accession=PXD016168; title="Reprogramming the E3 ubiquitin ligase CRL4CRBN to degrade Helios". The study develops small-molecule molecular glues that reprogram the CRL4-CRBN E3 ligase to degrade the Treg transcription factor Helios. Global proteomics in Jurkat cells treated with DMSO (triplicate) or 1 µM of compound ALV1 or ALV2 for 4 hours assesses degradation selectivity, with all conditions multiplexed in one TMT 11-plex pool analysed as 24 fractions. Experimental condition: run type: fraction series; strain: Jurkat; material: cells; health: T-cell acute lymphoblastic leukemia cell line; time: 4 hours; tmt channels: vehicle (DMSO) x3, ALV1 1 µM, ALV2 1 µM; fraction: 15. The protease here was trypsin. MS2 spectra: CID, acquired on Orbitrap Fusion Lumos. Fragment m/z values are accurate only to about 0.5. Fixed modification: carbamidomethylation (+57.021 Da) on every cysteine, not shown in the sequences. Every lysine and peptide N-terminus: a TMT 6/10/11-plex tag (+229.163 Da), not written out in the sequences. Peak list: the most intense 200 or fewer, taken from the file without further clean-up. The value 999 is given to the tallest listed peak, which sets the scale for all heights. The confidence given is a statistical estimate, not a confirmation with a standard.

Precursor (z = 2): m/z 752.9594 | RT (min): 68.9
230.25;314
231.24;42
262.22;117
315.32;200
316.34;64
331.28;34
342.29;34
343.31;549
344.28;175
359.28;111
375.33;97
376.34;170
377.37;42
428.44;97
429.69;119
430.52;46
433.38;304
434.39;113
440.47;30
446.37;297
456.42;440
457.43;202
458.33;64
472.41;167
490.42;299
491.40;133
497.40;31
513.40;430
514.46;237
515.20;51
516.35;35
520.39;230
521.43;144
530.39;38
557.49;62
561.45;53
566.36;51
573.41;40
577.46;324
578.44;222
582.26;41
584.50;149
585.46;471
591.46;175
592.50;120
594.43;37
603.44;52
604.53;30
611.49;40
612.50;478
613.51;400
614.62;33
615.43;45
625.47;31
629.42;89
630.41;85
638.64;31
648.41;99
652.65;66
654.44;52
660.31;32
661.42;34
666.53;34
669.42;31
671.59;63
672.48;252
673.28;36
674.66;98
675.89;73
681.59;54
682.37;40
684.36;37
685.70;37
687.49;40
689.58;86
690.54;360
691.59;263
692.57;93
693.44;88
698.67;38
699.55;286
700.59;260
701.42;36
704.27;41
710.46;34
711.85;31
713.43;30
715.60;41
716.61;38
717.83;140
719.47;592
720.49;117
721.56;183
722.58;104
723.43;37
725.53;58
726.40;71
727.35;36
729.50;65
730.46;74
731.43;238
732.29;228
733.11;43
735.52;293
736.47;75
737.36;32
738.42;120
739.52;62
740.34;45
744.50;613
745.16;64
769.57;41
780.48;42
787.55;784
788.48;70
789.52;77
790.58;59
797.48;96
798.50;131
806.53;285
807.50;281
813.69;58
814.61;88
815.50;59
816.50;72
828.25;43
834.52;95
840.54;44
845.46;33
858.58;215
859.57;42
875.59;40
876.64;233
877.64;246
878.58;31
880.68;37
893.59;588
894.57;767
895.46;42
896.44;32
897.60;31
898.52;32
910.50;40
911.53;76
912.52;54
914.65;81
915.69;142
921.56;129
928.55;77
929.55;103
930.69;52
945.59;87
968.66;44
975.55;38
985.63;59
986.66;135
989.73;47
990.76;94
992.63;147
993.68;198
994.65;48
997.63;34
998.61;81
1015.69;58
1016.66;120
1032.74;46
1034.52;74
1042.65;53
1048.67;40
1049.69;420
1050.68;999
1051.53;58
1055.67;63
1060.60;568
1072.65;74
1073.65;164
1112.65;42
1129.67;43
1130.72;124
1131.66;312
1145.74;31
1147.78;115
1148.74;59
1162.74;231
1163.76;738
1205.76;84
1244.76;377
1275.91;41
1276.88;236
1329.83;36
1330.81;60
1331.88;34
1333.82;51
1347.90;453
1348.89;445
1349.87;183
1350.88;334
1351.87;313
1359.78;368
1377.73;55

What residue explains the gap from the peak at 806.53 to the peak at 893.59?
Spacing 87.06 -> serine (S), residue mass 87.03.

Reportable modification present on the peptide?
No reportable modification.

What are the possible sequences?
#1 LIGVSGGTASGK: confident, 99%

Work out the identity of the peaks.
y1 at 376.34, y2 at 433.38, y3 at 520.39, y4 at 591.46, y6++ at 375.33, y7 at 806.53, y8 at 893.59, y9 at 992.63, y10 at 1049.69, y11 at 1162.74, b1 at 343.31, b2 at 456.42, b3 at 513.40, b4 at 612.50, b5 at 699.55, b8 at 914.65, b9 at 985.63, b10 at 1072.65, b11 at 1129.67, y1-NH3 at 359.28, y7-NH3 at 789.52, y9-NH3 at 975.55, y11-NH3 at 1145.74, b4-H2O at 594.43, b5-H2O at 681.59, a1 at 315.32, a2 at 428.44, a4 at 584.50, a5 at 671.59, y1 isotope at 377.37, y2 isotope at 434.39

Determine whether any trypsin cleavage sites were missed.
None.

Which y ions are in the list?
y1, y2, y3, y4, y6, y7, y8, y9, y10 and y11.

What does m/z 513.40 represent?
At m/z 513.40 the ion is b3, which denotes the first 3 residues (LIG), charge 1+.

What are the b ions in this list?
b1, b2, b3, b4, b5, b8, b9, b10 and b11.